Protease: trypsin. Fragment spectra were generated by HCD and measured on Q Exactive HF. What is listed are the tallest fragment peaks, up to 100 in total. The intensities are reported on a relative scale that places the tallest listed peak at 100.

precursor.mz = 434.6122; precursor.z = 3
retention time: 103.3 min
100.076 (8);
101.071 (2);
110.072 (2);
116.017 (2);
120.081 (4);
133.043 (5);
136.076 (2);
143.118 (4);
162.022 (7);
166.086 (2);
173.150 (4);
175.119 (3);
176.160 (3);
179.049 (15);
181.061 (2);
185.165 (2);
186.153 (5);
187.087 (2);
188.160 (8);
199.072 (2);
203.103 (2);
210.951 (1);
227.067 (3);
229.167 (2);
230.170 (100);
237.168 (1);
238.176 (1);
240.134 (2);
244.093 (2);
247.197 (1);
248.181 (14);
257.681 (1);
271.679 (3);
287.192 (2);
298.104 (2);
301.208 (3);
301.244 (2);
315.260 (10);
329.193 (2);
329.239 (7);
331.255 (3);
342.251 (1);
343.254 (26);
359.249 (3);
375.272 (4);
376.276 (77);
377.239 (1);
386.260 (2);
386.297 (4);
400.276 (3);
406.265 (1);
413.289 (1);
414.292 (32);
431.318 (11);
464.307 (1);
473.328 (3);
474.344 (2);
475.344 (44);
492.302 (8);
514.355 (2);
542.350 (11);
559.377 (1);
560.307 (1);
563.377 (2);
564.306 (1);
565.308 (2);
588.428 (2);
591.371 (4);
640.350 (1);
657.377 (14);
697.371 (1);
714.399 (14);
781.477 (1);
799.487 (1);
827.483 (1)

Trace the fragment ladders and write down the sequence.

From precursor m/z 434.6122 and charge 3+, the neutral mass comes to 1300.815 Da.

The y series is read from the C-terminus and starts from water plus a proton (19.018):
y1 376.276: +357.258 = K(+229.16)
y2 475.344: +99.068 = V
y3 588.428: +113.084 = L/I
From: last y ion; to: whole peptide (MH+); difference: 713.39 = a stretch that the mass alone does not identify

b ladder, starting at 1.007 for a proton, read from the N-terminus:
b1 343.254: +342.247 = L/I with the terminal +229.16
b2 414.292: +71.038 = A
b3 542.350: +128.058 = Q
b4 657.377: +115.027 = D
b5 714.399: +57.022 = G
b6 827.483: +113.084 = L/I
Delta mass, final b ion to full peptide (MH+ minus water): 456.33 = tentatively K(+229.16) + V, order unknown

Sequence matched: (+229.16)-LAQDGLVK(+229.16) (theoretical mass 1300.812 Da). Note that the steps do not separate L from I.

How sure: 0.99
Fragment annotation: 230.17 -> intact tag, 376.28 -> y1, 475.34 -> y2, 414.29 -> b2, 343.25 -> b1, 657.38 -> b4, 714.40 -> b5, 542.35 -> b3, 315.26 -> a1, 386.30 -> a2, 359.25 -> y1-NH3, 244.09 -> internal QD, 514.36 -> a3, 101.07 -> imm Q, 588.43 -> y3, 640.35 -> b4-NH3, 799.49 -> a6, 238.18 -> y2++, 697.37 -> b5-NH3, 827.48 -> b6